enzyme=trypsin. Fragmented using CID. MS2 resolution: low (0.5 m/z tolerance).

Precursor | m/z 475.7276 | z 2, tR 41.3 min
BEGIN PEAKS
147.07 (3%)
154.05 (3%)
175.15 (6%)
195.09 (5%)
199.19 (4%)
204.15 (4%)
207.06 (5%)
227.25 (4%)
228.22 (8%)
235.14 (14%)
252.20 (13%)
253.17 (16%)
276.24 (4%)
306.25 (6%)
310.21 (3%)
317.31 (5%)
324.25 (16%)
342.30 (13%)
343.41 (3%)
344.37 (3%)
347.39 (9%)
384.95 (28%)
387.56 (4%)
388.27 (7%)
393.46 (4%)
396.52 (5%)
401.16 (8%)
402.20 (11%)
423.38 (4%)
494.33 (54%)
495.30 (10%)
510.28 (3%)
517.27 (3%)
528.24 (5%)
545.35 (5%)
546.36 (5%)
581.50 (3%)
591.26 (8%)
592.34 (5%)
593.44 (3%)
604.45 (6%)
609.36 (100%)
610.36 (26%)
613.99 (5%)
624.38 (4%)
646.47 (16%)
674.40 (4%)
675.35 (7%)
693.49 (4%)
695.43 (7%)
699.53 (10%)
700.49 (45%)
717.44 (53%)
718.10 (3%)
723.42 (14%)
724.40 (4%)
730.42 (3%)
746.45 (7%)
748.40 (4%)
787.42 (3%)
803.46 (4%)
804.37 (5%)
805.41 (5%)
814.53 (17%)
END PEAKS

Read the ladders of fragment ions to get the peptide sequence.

Neutral precursor mass: 949.441 Da, from m/z 475.7276 at charge 2+.

y series read C-terminus first; origin at water plus a proton (19.018):
y1 175.15: +156.13 = R
y2 276.24: +101.09 = T
y3 423.38: +147.14 = F
y4 494.33: +70.95 = A
y5 609.36: +115.03 = D
y6 746.45: +137.09 = H
y7 803.46: +57.01 = G
MH+ exceeds the last y ion by 146.99, corresponding to F

Starting from a proton (1.007), the b series reads from the N-terminus:
b? 342.30: +341.29 = a stretch that the mass alone does not identify
b? 528.24: +185.94 = possibly W, or A + D, or E + G, or S + V
b? 675.35: +147.11 = F
Remaining mass between the last b ion and MH+ - H2O: 257.09 = possibly A + W, or C(+57.02) + P, or E + K/Q, or R + T

The sequence assigned to this spectrum is FGHDAFTR, and its computed mass is 949.441 Da.

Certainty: 0.99
Fragment ions:
| m/z | ion |
|---|---|
| 175.15 | y1 +R |
| 276.24 | y2 +T |
| 423.38 | y3 +F |
| 494.33 | y4 +A |
| 609.36 | y5 +D |
| 746.45 | y6 +H |
| 803.46 | y7 +G |
| 402.20 | y7 2+ |
| 342.30 | b3 +FGH |
| 528.24 | b5 +DA |
| 675.35 | b6 +F |
| 591.26 | y5-H2O |
| 324.25 | b3-H2O |
| 510.28 | b5-H2O |
| 748.40 | a7 |
| 495.30 | y4 iso1 |
| 610.36 | y5 iso1 |